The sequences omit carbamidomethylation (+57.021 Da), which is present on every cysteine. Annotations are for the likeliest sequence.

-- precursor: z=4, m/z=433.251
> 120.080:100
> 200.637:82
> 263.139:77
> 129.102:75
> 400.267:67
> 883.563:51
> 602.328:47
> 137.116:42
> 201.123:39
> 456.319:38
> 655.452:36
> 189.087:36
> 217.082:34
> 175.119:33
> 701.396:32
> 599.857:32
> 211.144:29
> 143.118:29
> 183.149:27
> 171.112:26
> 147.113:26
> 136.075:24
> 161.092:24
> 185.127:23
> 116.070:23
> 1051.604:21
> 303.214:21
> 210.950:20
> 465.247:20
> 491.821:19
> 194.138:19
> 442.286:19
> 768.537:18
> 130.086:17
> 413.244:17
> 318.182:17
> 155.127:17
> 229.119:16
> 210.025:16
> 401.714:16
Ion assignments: nothing assigned
First choice: no peptide assigned
Observed mass: 1728.975 Da

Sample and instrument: Source species: Homo sapiens. Experimental condition: strain: PC-3; material: cells; extract: streptavidin pull-down of APEX-biotinylated proteins; silac mix: light empty-vector APEX control and heavy APEX-G3BP1. The proteins underwent trypsin digestion. Fragmentation by HCD; spectra measured on Orbitrap Fusion Lumos.